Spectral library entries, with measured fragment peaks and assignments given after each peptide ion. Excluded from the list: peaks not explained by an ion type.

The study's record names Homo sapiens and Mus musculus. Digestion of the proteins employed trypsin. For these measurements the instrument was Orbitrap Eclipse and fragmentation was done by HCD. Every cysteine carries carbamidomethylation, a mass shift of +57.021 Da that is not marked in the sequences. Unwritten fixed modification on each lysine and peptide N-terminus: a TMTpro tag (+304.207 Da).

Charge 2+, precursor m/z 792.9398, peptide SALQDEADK
244.093 <0.053> [QD internal], 305.214 <0.468> [tag ion],
364.252 <0.157> [a1], 392.247 <0.632> [b1],
435.289 <0.149> [a2], 445.272 <0.129> [b2-H2O],
451.320 <1.000> [y1], 463.284 <0.783> [b2],
548.373 <0.235> [a3], 566.347 <0.291> [y2],
576.368 <0.549> [b3], 637.383 <0.386> [y3],
676.431 <0.067> [a4], 704.426 <0.341> [b4],
766.426 <0.486> [y4], 819.452 <0.828> [b5],
881.452 <0.361> [y5], 920.495 <0.090> [a6],
948.495 <0.439> [b6], 992.483 <0.113> [y6-NH3],
1009.511 <0.241> [y6], 1019.531 <0.144> [b7],
1122.594 <0.110> [y7], 1134.558 <0.551> [b8],
1193.634 <0.153> [y8]
Confidence: 99%

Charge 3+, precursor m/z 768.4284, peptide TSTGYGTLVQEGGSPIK
136.076 <0.327> [immonium Y], 159.077 <0.041> [TG internal],
228.135 <0.080> [VQ internal], 240.098 <0.054> [QE-H2O internal],
258.109 <0.094> [QE internal], 305.215 <0.127> [tag ion],
315.130 <0.042> [QEG internal], 331.233 <0.123> [y3^2],
406.263 <0.142> [b1], 451.321 <1.000> [y1],
493.295 <0.114> [b2], 564.405 <0.259> [y2],
576.332 <0.061> [b3-H2O], 594.343 <0.193> [b3],
633.354 <0.073> [b4-H2O], 651.365 <0.707> [b4],
661.458 <0.979> [y3], 748.489 <0.116> [y4],
786.432 <0.165> [a5], 805.511 <0.119> [y5],
814.427 <0.408> [b5], 862.533 <0.252> [y6],
871.449 <0.440> [b6], 944.501 <0.173> [a7],
954.486 <0.709> [b7-H2O], 972.496 <0.818> [b7],
973.565 <0.044> [y7-H2O], 991.575 <0.110> [y7],
1057.585 <0.101> [a8], 1067.570 <0.166> [b8-H2O],
1085.580 <0.423> [b8], 1102.608 <0.058> [y8-NH3],
1156.653 <0.042> [a9], 1184.649 <0.193> [b9]
Confidence: 99%

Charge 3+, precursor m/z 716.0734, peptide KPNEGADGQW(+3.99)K
305.214 <1.000> [tag ion], 369.262 <0.325> [b1^2],
451.320 <0.966> [y1], 474.809 <0.090> [b3^2],
584.231 <0.165> [PNEGAD internal], 624.367 <0.202> [y2-NH3],
641.393 <0.454> [y2], 660.872 <0.140> [b7^2],
709.520 <0.169> [a1], 737.516 <0.600> [b1],
753.413 <0.098> [b9^2], 826.473 <0.591> [y4],
941.498 <0.144> [y5], 1069.556 <0.212> [y7],
1392.667 <0.122> [y10-NH3], 1409.692 <0.687> [y10]
Confidence: 90%

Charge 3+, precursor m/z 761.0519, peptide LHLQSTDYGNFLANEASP
120.080 <0.521> [immonium F], 136.075 <0.139> [immonium Y],
186.087 <0.081> [AN internal], 203.102 <0.278> [y2],
216.097 <0.075> [QS internal], 226.082 <0.105> [NE-H2O internal],
244.092 <0.172> [NE internal], 278.182 <0.189> [b2^2],
305.214 <0.210> [tag ion], 315.130 <0.122> [ANE internal],
390.303 <0.107> [a1], 398.754 <0.299> [b4^2],
418.298 <0.383> [b1], 433.266 <0.095> [b5-H2O^2],
442.270 <0.127> [b5^2], 483.788 <0.076> [b6-H2O^2],
492.793 <0.065> [b6^2], 527.362 <0.108> [a2],
541.301 <0.115> [b7-H2O^2], 550.307 <1.000> [b7^2],
555.357 <0.542> [b2], 631.838 <0.218> [b8^2],
651.344 <0.068> [b9-H2O^2], 660.349 <0.546> [b9^2],
668.441 <0.317> [b3], 708.363 <0.079> [b10-H2O^2],
708.861 <0.135> [b10-NH3^2], 717.370 <0.998> [b10^2],
790.904 <0.352> [b11^2], 796.498 <0.232> [b4],
1099.606 <0.126> [b7]
Confidence: 99%

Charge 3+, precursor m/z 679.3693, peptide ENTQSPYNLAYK
136.076 <0.249> [immonium Y], 157.097 <0.065> [SP-CO internal],
185.092 <0.064> [SP internal], 200.139 <0.089> [NL-CO internal],
228.134 <0.088> [NL internal], 233.129 <0.416> [PY-CO internal],
261.123 <0.255> [PY internal], 278.113 <0.080> [YN internal],
305.215 <0.333> [tag ion], 330.145 <0.096> [SPY-H2O internal],
348.155 <0.061> [SPY internal], 375.167 <0.507> [PYN internal],
434.257 <0.317> [b1], 451.320 <0.959> [y1],
462.199 <0.082> [SPYN internal], 488.251 <0.155> [PYNL internal],
520.306 <0.078> [a2], 548.300 <0.374> [b2],
614.384 <1.000> [y2], 621.353 <0.084> [a3],
631.338 <0.121> [b3-H2O], 649.348 <0.378> [b3],
685.421 <0.624> [y3], 749.411 <0.169> [a4],
759.395 <0.099> [b4-H2O], 777.406 <0.721> [b4],
798.505 <0.097> [y4], 836.443 <0.210> [a5],
846.427 <0.498> [b5-H2O], 847.414 <0.078> [b5-NH3],
864.438 <0.901> [b5], 912.546 <0.102> [y5],
1124.553 <0.117> [b7], 1238.595 <0.078> [b8]
Confidence: 99%